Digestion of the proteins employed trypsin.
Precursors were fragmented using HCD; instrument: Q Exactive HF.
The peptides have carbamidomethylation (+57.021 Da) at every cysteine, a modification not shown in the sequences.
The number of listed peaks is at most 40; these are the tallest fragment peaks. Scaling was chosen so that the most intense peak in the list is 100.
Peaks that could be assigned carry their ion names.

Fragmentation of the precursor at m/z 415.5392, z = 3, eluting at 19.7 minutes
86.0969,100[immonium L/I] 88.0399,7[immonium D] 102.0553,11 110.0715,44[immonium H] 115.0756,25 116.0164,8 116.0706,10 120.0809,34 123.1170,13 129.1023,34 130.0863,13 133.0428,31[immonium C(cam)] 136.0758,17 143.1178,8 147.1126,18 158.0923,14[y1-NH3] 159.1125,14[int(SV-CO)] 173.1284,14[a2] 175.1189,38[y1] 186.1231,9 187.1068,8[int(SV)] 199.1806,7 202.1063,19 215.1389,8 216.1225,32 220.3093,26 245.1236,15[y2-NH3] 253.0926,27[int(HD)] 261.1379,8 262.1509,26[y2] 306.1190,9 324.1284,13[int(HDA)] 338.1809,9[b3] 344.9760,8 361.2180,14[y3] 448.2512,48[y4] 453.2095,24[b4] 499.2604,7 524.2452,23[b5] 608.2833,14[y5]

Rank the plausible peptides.
* SIHDALCSVSR 0.99